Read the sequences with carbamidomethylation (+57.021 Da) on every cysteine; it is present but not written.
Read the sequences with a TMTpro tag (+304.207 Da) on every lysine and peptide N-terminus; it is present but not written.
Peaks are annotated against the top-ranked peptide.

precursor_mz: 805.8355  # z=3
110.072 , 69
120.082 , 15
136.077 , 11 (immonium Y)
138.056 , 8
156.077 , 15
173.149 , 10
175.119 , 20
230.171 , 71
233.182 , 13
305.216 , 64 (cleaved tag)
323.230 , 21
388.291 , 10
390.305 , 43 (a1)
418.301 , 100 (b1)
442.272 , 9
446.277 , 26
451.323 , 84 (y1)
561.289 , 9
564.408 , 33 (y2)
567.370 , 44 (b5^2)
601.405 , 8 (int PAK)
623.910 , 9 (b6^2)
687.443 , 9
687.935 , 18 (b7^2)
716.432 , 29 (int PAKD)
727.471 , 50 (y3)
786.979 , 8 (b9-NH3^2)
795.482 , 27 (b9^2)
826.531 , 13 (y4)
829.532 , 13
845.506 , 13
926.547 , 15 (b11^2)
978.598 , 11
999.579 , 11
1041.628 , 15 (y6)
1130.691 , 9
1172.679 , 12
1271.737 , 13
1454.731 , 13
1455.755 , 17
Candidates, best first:
1. LPAKDIQTNVYIK, probability 0.99
Modified residues: only the fixed ones; Monoisotopic mass: 2414.4719 Da; Mass error: +5.3 ppm; Share of listed intensity explained: 58%; Cleavages seen: 8 of 12; Protein: 26S proteasome non-ATPase regulatory subunit 8 (Psmd8, Q9CX56); Taxon: Mus musculus; Neutral mass: 2414.485 Da; Stretches of unproven order: P2-D5, T8-N9

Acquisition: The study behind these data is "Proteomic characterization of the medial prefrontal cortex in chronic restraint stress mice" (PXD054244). Species of origin: Mus musculus. Sample conditions: material: medial prefrontal cortex. Proteins were digested with trypsin. MS/MS acquired on Orbitrap Fusion Lumos.